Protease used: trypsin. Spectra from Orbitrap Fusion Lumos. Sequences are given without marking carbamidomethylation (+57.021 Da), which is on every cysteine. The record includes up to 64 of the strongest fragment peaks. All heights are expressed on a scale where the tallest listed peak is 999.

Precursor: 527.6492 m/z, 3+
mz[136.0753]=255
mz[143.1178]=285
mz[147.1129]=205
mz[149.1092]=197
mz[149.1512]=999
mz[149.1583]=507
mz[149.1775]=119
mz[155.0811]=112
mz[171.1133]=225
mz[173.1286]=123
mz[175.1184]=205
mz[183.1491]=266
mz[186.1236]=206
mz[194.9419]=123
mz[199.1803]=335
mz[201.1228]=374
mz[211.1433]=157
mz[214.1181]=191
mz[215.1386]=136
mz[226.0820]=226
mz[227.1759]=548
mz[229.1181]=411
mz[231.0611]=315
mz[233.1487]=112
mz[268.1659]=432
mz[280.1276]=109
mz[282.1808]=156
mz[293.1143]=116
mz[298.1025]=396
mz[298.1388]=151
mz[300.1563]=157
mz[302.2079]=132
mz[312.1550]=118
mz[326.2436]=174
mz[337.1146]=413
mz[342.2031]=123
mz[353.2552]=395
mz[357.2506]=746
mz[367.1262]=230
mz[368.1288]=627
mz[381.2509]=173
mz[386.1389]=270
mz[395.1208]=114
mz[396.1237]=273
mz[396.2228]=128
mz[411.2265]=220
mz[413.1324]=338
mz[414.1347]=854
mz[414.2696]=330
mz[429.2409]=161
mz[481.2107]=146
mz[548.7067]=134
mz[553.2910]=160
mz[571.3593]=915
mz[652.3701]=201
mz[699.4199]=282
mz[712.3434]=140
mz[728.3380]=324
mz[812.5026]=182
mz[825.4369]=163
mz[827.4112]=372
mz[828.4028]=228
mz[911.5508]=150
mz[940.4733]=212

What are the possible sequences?
AVEVATVVIQPSVLR (confident)

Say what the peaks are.
143.1178 -> a2 | 171.1133 -> b2 | 175.1184 -> y1 | 300.1563 -> b3 | 553.2910 -> b6-H2O | 571.3593 -> y5 | 652.3701 -> b7-H2O | 699.4199 -> y6 | 812.5026 -> y7